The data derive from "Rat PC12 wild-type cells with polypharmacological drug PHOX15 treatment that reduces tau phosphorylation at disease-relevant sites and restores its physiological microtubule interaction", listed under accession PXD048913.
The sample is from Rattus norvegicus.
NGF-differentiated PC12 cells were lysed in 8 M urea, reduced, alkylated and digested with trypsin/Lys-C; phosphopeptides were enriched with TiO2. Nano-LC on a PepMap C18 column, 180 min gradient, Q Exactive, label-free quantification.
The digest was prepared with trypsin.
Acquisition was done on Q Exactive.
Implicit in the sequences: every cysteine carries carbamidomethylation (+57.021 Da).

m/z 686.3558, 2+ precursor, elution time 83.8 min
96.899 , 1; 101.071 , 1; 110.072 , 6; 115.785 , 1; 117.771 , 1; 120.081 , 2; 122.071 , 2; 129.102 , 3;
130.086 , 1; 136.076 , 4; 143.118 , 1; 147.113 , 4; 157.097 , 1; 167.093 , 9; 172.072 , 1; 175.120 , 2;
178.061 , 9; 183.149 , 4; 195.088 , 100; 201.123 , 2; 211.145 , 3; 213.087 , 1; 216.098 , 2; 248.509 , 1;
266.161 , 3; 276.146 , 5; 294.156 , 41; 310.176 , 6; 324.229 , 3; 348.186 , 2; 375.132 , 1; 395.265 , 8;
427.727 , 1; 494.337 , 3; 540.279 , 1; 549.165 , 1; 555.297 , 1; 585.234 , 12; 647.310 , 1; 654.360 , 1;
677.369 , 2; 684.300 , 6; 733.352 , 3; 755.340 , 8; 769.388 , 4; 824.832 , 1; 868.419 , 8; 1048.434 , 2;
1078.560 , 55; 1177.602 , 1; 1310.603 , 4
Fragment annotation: 110.072 immonium H, 129.102 y1-H2O, 130.086 y1-NH3, 136.076 immonium Y, 147.113 y1, 167.093 a2, 183.149 internal-PL-CO, 195.088 b2, 211.145 internal-PL, 266.161 a3, 276.146 b3-H2O, 294.156 b3, 310.176 y2, 324.229 internal-PLL, 375.132 internal-VCD, 395.265 internal-PLLA, 494.337 internal-PLLAV, 585.234 y4, 654.360 internal-PLLAVC, 684.300 y5, 755.340 y6, 868.419 y7, 1078.560 y9
Ranking:
#1 GHVPLLAVCDYK | 99%
Calculated mass: 1370.7017 Da
Explained intensity: 84%
Bond coverage: 8 of 11
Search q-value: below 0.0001
Neutral mass: 1370.697 Da